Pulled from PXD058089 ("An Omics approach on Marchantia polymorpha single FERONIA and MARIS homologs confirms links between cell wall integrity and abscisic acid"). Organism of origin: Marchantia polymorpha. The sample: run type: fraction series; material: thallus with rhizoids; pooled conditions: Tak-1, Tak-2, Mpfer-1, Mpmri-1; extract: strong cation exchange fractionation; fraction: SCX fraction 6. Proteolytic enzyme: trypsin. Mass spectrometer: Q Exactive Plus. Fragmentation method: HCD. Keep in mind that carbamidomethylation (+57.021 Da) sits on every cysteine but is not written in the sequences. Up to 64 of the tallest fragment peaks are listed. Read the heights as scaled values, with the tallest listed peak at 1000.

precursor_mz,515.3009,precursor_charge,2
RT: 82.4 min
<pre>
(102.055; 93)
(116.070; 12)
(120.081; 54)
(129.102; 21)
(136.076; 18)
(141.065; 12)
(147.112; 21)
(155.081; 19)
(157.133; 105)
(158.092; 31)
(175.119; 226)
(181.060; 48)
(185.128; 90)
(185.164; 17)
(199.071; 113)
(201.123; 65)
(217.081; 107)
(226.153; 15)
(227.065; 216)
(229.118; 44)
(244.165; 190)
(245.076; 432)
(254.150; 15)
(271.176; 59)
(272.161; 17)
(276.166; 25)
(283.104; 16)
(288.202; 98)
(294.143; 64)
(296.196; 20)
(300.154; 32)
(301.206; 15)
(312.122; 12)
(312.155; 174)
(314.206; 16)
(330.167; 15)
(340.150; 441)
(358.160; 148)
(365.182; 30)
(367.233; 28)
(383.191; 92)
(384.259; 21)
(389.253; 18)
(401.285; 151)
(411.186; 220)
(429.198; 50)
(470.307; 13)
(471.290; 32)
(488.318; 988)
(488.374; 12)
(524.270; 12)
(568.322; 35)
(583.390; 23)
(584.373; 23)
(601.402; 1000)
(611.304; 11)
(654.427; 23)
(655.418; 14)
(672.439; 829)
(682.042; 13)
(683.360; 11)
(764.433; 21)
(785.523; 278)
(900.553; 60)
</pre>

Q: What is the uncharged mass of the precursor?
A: Result 1028.587 Da; calc: (m/z − 1.00728) × 2.

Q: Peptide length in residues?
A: 9 amino acid residues.

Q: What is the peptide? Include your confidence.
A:
#1 EDLALSLLR, probability 0.99

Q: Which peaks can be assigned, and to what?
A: 601.40 y5 | 488.32 y4 | 672.44 y6 | 340.15 b3-18 | 245.08 b2 | 785.52 y7 | 175.12 y1 | 411.19 b4-18 | 227.07 b2-18 | 401.29 y3 | 358.16 b3 | 217.08 a2 | 157.13 int. LA-28 | 288.20 y2 | 102.06 a1 | 185.13 int. LA | 201.12 int. LS | 900.55 y8 | 271.18 y2-17 | 429.20 b4 | 229.12 int. DL | 471.29 y4-17 | 300.15 int. DLA | 158.09 y1-17 | 654.43 y6-18 | 583.39 y5-18 | 584.37 y5-17 | 384.26 y3-17 | 296.20 int. LSL-18 | 272.16 int. ALS | 314.21 int. LSL | 330.17 a3 | 301.21 y5^2 | 254.15 int. ALS-18 | 655.42 y6-17 | 470.31 y4-18 | 524.27 b5-18 | 611.30 b6-18

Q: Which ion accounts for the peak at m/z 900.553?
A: m/z 900.553 is due to y8, that is, the last 8 residues (DLALSLLR), charge 1+.

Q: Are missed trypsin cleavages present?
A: No missed sites.

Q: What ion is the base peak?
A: Peak at m/z 601.402, assigned y5: the last 5 residues (LSLLR), charge 1+.